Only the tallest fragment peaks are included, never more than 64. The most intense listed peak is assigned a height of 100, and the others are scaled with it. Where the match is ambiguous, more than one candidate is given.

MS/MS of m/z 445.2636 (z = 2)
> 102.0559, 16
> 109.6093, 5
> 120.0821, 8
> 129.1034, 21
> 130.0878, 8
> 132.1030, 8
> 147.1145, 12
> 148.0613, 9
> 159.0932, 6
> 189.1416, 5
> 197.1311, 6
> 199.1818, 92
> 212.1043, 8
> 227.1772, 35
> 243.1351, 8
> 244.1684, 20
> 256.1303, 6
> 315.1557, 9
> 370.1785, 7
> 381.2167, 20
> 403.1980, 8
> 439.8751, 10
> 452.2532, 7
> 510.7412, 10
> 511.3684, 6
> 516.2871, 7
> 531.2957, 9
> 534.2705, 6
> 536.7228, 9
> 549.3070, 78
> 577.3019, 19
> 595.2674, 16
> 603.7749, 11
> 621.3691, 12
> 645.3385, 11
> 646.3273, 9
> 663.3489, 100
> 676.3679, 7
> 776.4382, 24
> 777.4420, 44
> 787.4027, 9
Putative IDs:
  LLNPASFK | secure
Molecular formula: C42H68N10O11; Theoretical neutral mass: 888.5069 Da; Mass error: +6.5 ppm; Share of listed intensity explained: 63%; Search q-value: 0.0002; From protein: FAD/FMN-containing dehydrogenase (C3Y92_16720, A0A4P6HTL0); Protein positions: 329-336; Precursor neutral mass: 888.513 Da; Order not shown by the fragments: S6-F7
Marked peaks: 120.08 [imm F]; 129.10 [y1-H2O]; 130.09 [y1-NH3]; 147.11 [y1]; 199.18 [a2]; 212.10 [internal NP]; 227.18 [b2]; 256.13 [internal PAS]; 381.22 [y3]; 403.20 [internal PASF]; 452.25 [y4]; 531.30 [y5-H2O]; 549.31 [y5]; 645.34 [y6-H2O]; 646.33 [y6-NH3]; 663.35 [y6]; 776.44 [y7]

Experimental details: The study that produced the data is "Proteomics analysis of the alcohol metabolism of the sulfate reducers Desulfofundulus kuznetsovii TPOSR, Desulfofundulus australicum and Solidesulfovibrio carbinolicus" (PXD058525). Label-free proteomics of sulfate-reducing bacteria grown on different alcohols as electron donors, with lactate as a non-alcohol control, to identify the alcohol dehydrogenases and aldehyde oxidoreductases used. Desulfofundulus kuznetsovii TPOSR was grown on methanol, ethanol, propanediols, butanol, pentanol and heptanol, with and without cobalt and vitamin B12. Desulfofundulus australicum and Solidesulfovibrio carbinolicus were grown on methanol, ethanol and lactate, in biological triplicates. The sample: material: cells; genotype: wild type; treatment: electron donor: ethanol; dose: 20 mM; medium: sulfate basal medium with cobalt and vitamin B12; time: mid-exponential phase. The digesting enzyme was trypsin. Fragment spectra were generated by HCD and measured on Orbitrap Exploris 480.